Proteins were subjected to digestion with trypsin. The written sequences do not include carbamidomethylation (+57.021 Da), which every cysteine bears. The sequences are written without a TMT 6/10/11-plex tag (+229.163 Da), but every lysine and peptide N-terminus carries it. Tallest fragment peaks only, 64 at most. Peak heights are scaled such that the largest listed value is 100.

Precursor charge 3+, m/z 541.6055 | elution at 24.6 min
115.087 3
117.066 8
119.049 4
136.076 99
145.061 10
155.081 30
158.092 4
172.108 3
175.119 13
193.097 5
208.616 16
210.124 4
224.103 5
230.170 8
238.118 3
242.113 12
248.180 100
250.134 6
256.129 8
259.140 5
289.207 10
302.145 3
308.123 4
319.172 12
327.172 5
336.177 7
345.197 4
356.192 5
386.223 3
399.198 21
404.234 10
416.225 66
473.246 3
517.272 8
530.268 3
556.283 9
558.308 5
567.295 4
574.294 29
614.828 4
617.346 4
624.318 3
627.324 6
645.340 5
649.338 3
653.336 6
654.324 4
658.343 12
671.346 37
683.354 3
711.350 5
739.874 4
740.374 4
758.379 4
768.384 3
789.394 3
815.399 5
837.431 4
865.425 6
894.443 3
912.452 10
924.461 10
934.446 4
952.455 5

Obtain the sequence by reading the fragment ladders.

The precursor, m/z 541.6055 with charge state 3+, has neutral mass 1621.795 Da.

y fragments, read from the C-terminus, starting with one water and one proton (19.018):
y1 175.119: +156.101 = R
y3 319.172: +144.053 = a gap that could be G + S
y4 416.225: +97.053 = P
y5 517.272: +101.047 = T
y6 574.294: +57.022 = G
y7 671.346: +97.052 = P
y8 758.379: +87.033 = S
y9 815.399: +57.020 = G
y10 912.452: +97.053 = P
From the last y ion to the intact peptide (MH+): 710.35 = a gap, not read here

In the b series, reading runs from the N-terminus and begins at a proton (1.007):
b? 624.318: +623.311 = a gap, not read here
b? 711.350: +87.032 = S
b? 865.425: +154.075 = a gap that could be G + P
b? 952.455: +87.030 = S

These steps get as far as (623.311 Da)SPGSPGTP(144.053 Da)R, leaving the gaps open.

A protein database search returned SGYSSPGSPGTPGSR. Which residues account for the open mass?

623.311: [+229.1629]-SGYS, 623.312 by calculation
144.053: GS, 144.053 by calculation
Its calculated mass is 1621.790 Da, and the precursor gives 1621.795.

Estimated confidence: firm, 99%
Labelled peaks:
- y1, 175.119
- y3, 319.172
- y4, 416.225
- y4(2+), 208.616
- y5, 517.272
- y5(2+), 259.140
- y6, 574.294
- y7, 671.346
- y7(2+), 336.177
- y8, 758.379
- y9, 815.399
- y10, 912.452
- b4, 624.318
- b5, 711.350
- b7, 865.425
- b8, 952.455
- y1-NH3, 158.092
- y3-NH3, 302.145
- y4-NH3, 399.198
- y5-H2O(2+), 250.134
- y6-H2O, 556.283
- y7-H2O, 653.336
- y7-NH3, 654.324
- y7-H2O(2+), 327.172
- y8-H2O, 740.374
- y10-H2O, 894.443
- b8-H2O, 934.446
- a1, 289.207
- a5, 683.354
- a7, 837.431
- a8, 924.461
- internal GS-CO, 117.066
- internal GS, 145.061
- internal PG, 155.081
- internal SPG-H2O, 224.103
- internal PGT-H2O, 238.118
- internal SPG, 242.113
- internal PGT, 256.129
- internal GYS, 308.123
- imm(Y), 136.076
- whole tag, 230.170